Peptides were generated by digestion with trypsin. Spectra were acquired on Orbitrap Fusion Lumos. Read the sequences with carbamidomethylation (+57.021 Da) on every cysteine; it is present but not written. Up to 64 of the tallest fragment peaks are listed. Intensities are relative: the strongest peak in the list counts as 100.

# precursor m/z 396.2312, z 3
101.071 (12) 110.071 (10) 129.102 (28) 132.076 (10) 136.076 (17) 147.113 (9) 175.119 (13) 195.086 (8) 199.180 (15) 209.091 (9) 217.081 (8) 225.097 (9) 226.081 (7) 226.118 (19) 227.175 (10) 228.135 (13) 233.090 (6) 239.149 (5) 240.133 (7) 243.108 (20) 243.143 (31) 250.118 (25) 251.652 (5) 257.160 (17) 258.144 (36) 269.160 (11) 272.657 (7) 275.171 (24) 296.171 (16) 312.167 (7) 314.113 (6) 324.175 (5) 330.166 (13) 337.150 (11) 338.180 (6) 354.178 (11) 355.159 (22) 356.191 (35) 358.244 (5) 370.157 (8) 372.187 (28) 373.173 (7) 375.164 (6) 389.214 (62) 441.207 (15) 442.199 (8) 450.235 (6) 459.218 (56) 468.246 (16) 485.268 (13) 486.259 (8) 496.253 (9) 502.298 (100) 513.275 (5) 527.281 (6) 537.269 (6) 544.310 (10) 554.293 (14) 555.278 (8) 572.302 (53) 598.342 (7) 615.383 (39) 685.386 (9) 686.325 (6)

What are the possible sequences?
#1 NKSEILLNQK, 99%

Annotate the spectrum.
y1+ (147.113), y2+ (275.171), y3+ (389.214), y4+ (502.298), y4++ (251.652), y5+ (615.383), b2+ (243.143), b4+ (459.218), b5+ (572.302), b6+ (685.386), y1-H2O+ (129.102), y2-H2O+ (257.160), y2-NH3+ (258.144), y3-NH3+ (372.187), y4-NH3+ (485.268), b2-NH3+ (226.118), b3-H2O+ (312.167), b4-H2O+ (441.207), b5-H2O+ (554.293), b5-NH3+ (555.278), a5+ (544.310), int IL-CO (199.180), int SE (217.081), int IL (227.175), int LN (228.135), int NQ (243.108), int SEI (330.166), int LNQ (356.191), imm Q (101.071)